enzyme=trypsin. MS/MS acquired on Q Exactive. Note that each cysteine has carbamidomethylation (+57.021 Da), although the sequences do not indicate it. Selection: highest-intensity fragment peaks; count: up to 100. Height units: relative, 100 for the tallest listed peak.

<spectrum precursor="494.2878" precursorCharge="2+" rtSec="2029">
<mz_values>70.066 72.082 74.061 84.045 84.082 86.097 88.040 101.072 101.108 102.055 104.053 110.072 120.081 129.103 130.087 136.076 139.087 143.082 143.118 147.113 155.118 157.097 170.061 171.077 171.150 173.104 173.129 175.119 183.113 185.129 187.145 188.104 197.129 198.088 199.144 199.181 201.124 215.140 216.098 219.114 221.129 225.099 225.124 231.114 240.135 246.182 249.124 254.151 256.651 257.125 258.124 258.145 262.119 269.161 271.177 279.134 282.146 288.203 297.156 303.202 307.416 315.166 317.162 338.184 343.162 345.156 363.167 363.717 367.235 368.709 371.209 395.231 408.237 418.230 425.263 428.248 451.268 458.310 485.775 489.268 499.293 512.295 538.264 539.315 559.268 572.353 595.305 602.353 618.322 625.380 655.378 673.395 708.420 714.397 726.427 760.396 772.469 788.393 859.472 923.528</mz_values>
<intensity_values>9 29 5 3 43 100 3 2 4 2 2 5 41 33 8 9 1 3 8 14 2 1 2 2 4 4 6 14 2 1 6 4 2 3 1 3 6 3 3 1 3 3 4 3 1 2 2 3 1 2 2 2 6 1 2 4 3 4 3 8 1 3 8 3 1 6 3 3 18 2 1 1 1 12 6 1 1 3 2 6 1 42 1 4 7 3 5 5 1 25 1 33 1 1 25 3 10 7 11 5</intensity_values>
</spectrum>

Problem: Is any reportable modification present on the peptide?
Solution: Yes: deamidation on N6.

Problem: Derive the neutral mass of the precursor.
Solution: The neutral mass is 986.561 Da, from (m/z − 1.00728) × 2.

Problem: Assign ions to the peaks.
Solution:
* 86.097 = Imm-L/I
* 84.082 = Imm-K-17
* 129.103 = y1-18
* 673.395 = y7
* 72.082 = Imm-V
* 147.113 = y1
* 418.230 = y4
* 859.472 = y8
* 130.087 = y1-17
* 303.202 = y3
* 489.268 = y5
* 602.353 = y6
* 101.108 = a1
* 246.182 = y2
* 485.775 = precursor-17^2
* 343.162 = internal-AN[Deamidated]GV
* 371.209 = internal-WAL

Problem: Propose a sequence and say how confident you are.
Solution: KWALAN[Deamidated]GVK
Conf.: 0.98